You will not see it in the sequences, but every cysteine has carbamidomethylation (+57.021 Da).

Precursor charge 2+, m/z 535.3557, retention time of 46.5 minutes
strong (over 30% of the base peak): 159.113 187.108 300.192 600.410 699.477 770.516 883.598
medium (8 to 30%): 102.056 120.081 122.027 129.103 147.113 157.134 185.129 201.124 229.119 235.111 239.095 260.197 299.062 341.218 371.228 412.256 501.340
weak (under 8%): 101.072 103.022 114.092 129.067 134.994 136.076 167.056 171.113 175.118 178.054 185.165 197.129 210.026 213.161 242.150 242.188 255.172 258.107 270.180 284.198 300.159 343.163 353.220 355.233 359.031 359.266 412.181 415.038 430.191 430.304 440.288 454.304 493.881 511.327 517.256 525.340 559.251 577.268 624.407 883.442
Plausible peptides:
1. SVLAVVAAVLK	0.99
PTMs: none
Molecular formula: C50H92N12O13
Precursor error: +5.8 ppm
Fragment assignments:
129.103: y1-H2O+
147.113: y1+
157.134: int LA-CO
159.113: a2+
171.113: int AV
185.129: int LA
185.165: int VL-CO
187.108: b2+
213.161: int VL
242.150: int VAA
242.188: y2-H2O+
260.197: y2+
270.180: int AVV
284.198: int VLA
300.192: b3+
341.218: int AVVA
353.220: b4-H2O+
355.233: int AAVL
359.266: y3+
371.228: b4+
430.304: y4+
501.340: y5+
600.410: y6+
699.477: y7+
770.516: y8+
883.598: y9+

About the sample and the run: The origin of the sample is Homo sapiens. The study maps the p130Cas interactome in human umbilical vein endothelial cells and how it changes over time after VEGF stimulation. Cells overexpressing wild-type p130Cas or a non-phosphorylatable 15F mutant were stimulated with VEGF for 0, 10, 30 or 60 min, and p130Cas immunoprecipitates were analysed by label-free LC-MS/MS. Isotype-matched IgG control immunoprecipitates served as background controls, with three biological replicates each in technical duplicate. Sample conditions: strain: HUVEC; material: endothelial cell lysate immunoprecipitate; treatment: VEGF; time: 60 min; method: nanoLC-MS/MS Q Exactive, label-free DDA. Note that fragmentation was by HCD.